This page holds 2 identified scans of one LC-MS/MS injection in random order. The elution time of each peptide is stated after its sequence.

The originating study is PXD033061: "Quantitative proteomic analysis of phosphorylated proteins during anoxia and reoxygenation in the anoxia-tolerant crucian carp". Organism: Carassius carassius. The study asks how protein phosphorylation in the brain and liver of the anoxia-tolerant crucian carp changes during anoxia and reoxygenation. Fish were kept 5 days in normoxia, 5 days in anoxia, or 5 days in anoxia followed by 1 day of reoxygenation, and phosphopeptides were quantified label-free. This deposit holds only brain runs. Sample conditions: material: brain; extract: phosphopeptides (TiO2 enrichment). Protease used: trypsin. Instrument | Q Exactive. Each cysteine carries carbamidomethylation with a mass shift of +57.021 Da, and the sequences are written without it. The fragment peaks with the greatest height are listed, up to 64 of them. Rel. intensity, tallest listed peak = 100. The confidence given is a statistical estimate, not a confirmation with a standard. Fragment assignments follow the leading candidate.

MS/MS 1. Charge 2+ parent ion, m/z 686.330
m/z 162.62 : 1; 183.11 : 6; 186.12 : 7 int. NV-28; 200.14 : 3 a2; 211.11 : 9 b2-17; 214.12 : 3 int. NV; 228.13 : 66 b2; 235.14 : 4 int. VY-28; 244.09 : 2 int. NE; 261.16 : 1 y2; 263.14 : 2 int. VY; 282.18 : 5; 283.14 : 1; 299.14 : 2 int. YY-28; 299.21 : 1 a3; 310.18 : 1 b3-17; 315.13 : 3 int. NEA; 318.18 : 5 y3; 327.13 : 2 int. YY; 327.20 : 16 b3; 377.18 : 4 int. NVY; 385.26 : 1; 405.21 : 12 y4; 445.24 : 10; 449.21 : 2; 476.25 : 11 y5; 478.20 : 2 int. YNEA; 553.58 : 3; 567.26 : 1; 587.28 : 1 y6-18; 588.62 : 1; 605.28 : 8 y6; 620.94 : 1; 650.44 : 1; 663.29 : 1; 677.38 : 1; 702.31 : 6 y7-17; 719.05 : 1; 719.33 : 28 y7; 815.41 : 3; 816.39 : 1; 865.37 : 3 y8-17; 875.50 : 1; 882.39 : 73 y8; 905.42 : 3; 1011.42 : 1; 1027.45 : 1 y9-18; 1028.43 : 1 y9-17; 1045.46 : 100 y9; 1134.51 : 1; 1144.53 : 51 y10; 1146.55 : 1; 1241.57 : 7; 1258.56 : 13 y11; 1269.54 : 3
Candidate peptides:
1. INVYYNEASGNK: near certain, 99%
RT: 38.2 min

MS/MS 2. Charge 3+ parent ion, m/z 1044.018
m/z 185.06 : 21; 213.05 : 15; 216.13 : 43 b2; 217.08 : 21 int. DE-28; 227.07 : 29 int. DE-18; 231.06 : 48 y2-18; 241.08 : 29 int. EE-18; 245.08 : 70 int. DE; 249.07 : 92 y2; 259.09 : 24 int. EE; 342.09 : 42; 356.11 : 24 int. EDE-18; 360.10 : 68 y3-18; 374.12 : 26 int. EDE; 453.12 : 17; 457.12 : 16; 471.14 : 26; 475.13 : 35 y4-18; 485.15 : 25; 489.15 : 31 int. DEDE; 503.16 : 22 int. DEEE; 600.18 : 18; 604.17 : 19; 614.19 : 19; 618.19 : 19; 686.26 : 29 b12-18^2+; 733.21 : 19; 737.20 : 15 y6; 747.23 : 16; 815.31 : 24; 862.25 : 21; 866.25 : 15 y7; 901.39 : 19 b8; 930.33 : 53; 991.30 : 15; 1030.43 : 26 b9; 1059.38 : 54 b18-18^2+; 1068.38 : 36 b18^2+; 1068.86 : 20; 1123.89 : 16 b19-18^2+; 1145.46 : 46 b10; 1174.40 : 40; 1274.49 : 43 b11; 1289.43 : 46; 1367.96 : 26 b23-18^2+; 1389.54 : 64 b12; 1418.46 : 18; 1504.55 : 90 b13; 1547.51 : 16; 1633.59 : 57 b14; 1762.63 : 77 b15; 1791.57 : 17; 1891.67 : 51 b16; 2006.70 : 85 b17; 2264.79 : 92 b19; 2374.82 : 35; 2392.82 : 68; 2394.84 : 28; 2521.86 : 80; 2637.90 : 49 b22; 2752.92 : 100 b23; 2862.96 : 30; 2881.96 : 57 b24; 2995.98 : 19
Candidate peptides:
1. SKPKDDDDEDEDDEEEDEEEEDDEDD: near certain, 99%
RT: 21.5 min